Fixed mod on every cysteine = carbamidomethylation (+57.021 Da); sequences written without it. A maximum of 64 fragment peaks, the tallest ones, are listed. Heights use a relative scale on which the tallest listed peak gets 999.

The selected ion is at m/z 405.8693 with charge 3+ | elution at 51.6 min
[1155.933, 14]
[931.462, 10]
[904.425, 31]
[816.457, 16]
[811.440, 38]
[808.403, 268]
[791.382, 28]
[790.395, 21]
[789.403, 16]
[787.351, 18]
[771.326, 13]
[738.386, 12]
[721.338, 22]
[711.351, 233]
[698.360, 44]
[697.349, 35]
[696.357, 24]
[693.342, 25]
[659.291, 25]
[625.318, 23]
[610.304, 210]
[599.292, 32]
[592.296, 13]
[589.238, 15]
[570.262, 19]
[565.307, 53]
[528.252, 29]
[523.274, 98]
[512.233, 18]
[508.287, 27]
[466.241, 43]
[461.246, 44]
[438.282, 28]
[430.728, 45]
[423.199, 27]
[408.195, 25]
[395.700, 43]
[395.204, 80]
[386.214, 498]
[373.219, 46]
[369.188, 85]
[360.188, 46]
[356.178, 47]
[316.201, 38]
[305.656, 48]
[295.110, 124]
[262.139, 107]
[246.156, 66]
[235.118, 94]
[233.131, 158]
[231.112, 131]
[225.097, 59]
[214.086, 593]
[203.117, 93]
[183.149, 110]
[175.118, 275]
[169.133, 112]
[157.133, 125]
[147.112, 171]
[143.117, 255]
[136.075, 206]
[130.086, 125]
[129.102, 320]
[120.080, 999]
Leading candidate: FM(+15.99)LPTSHPNR (0.99)
Formula: C53H82N16O15S; Calculated mass: 1214.5866 Da; Residues the ladder does not order: F1-M2, P8-N9
Ion assignments:
| m/z | ion |
|---|---|
| 175.118 | y1 |
| 386.214 | y3 |
| 523.274 | y4 |
| 262.139 | y4++ |
| 610.304 | y5 |
| 305.656 | y5++ |
| 711.351 | y6 |
| 356.178 | y6++ |
| 808.403 | y7 |
| 461.246 | y8++ |
| 295.110 | b2 |
| 408.195 | b3 |
| 369.188 | y3-NH3 |
| 592.296 | y5-H2O |
| 693.342 | y6-H2O |
| 790.395 | y7-H2O |
| 791.382 | y7-NH3 |
| 395.700 | y7-H2O++ |
| 231.112 | b2-CH4SO |
| 512.233 | b9-H2O++ |
| 225.097 | internal-SH |
| 235.118 | internal-HP |
| 423.199 | internal-PTSH |
| 120.080 | immonium F |

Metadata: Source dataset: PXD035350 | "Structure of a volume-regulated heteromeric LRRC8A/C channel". Species in the dataset: Homo sapiens and Mus musculus. Protease for the digest: trypsin. For these measurements the instrument was Orbitrap Exploris 480.